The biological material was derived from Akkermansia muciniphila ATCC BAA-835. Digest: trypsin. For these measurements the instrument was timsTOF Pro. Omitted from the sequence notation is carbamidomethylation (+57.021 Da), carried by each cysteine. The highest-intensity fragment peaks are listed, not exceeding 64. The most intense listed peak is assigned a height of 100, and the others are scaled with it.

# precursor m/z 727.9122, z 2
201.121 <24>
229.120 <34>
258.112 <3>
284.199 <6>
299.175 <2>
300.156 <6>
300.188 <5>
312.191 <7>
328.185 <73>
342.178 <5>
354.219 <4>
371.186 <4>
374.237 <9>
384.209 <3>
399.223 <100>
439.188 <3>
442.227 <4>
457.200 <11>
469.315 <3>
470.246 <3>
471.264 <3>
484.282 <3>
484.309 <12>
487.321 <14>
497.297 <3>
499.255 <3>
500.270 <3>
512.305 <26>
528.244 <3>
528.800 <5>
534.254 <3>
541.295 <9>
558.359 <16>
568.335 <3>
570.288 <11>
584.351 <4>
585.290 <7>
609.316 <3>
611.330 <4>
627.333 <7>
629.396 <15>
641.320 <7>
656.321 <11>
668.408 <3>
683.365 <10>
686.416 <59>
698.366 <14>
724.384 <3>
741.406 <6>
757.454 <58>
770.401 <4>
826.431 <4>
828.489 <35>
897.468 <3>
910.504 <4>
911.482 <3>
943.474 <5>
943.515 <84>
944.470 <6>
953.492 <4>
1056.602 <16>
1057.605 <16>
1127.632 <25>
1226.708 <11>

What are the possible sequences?
DIVAIDAAGAALLNK
Probability correct: 99%
Other possibilities: none

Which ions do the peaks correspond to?
a(2) 201.12
b(2) 229.12
AID internal 300.16
a(3) 300.19
b(3) 328.19
y(3) 374.24
b(4) 399.22
y(4)-H2O 469.32
a(5) 484.31
y(4) 487.32
b(5) 512.31
y(11)^2+ 528.80
y(5) 558.36
b(6)-H2O 609.32
b(6) 627.33
y(6) 629.40
y(7) 686.42
b(7) 698.37
y(8) 757.45
b(9) 826.43
y(9) 828.49
b(10) 897.47
y(10) 943.52
y(11) 1056.60
y(11) M+1 1057.61
y(12) 1127.63
y(13) 1226.71

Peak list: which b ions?
b2, b3, b4, b5, b6, b7, b9 and b10.

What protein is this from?
DUF362 domain-containing protein (Amuc_0961, B2UQQ8), residues 237 to 251.

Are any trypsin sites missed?
It has none.